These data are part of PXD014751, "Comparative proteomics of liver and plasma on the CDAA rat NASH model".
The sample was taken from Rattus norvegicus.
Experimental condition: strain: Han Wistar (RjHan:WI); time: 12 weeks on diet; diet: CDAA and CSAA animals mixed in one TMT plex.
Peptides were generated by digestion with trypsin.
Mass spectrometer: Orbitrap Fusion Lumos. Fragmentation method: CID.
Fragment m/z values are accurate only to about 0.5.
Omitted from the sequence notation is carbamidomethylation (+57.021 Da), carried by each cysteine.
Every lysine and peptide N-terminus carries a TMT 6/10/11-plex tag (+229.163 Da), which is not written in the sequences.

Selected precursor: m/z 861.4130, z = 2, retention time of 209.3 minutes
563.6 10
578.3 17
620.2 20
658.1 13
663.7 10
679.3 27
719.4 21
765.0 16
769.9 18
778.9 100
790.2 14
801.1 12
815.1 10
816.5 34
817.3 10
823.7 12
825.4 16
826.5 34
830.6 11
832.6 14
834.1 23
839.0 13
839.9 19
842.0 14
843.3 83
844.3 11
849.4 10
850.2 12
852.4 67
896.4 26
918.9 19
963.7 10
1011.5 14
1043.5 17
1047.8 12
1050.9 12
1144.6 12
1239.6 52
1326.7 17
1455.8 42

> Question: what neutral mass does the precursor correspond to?
With 1.00728 as the proton mass, (m/z − 1.00728) × 2 = 1720.811 Da.

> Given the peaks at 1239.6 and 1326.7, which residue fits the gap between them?
The observed gap, 87.1, agrees with the residue mass of serine (S), 87.0.

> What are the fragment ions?
896.4: y8+, 1043.5: y9+ +F, 1144.6: y10+ +T, 578.3: b4+, 679.3: b5+ +T, 826.5: b6+ +F, 1011.5: b8+ +GQ, 1239.6: b10+ +DI, 1326.7: b11+ +S, 1455.8: b12+ +E, 852.4: p-H2O++

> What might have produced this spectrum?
{"GAGYTFGQDISETF": 0.99}

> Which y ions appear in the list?
y8, y9 and y10.